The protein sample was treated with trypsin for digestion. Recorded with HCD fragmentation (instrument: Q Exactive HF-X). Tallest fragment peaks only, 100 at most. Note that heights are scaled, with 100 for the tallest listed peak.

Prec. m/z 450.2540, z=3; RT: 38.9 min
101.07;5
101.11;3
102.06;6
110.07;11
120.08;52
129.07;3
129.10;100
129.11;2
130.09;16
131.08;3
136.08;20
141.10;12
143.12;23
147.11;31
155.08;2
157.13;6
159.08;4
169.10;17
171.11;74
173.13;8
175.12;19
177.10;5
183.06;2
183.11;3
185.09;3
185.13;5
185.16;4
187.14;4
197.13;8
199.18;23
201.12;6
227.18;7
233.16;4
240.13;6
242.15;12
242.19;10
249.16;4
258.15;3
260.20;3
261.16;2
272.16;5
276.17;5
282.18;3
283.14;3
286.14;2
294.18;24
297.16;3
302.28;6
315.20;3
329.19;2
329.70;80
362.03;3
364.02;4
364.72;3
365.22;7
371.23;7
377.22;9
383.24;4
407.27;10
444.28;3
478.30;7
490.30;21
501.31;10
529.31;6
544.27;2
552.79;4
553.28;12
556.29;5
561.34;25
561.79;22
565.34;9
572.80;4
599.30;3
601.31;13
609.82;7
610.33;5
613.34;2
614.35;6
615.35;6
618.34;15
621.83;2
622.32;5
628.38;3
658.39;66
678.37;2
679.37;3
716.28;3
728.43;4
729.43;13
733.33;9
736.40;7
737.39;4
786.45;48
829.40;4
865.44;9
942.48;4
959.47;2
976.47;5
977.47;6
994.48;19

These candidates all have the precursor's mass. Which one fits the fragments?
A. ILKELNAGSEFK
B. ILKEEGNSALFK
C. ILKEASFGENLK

(B)
How many b and y ions match? 7 for A, 12 for B and 7 for C.

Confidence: 0.99
What each peak is:
147.11: y1+ +K
294.18: y2+ +F
407.27: y3+ +L
478.30: y4+ +A
565.34: y5+ +S
679.37: y6+ +N
736.40: y7+ +G
865.44: y8+ +E
994.48: y9+ +E
561.79: y10++ +K
618.34: y11++ +L
227.18: b2+ +IL
129.10: y1-H2O+
130.09: y1-NH3+
976.47: y9-H2O+
552.79: y10-H2O++
553.28: y10-NH3++
609.82: y11-NH3++
199.18: a2+
272.16: internal-SAL
371.23: internal-LKE
101.11: imm(K)
102.06: imm(E)
120.08: imm(F)
977.47: y9-H2O+ iso1
Apparently also in the isolation window: IGAPALTTR (2+, m/z 450.27): b2+ 171.11, y1+ 175.12, b3+ 242.15, y2+ 276.17, y3+ 377.22, y4+ 490.30, y5+ 561.34, y6+ 658.39, y7+ 729.43, y8+ 786.45